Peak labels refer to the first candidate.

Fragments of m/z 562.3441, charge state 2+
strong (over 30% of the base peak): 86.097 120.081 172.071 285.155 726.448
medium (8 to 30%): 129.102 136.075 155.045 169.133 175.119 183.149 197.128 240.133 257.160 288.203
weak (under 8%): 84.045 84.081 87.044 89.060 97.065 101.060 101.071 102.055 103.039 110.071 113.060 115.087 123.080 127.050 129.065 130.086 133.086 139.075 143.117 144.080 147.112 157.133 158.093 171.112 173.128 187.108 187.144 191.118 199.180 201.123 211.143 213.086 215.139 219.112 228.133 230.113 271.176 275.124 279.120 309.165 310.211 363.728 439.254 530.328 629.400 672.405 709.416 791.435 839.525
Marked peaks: y1 (175.119) | y2 (288.203) | y4 (530.328) | y5 (629.400) | y6 (726.448) | y6^2+ (363.728) | y7 (839.525) | b2 (172.071) | b3 (285.155) | y1-NH3 (158.093) | y2-NH3 (271.176) | y6-NH3 (709.416) | b2-NH3 (155.045) | a3 (257.160) | int PV-CO (169.133) | int IP-CO (183.149) | int PV (197.128) | int IP (211.143) | int NI (228.133) | int IPV (310.211) | int PVIE (439.254) | imm(E-H2O) (84.045) | imm(L/I) (86.097) | imm(E) (102.055)
Peptide: GNIIPVIELR 99%
Mods: none
Formula: C51H90N14O14
Calculated mass: 1122.6761 Da
Matched intensity: 70%
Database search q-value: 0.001
Protein match: Purine-binding chemotaxis protein CheW (CDV28_10519, A0A521G3F0)
Protein positions: 67-76

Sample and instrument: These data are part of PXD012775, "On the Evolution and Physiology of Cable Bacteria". The sample originates from Candidatus Electronema. Conditions of this sample: material: freshwater sediment enrichment lysate. The peptides result from digestion with trypsin. Spectra were acquired on Q Exactive. The software merged each recognised isotope cluster into one peak at charge 1.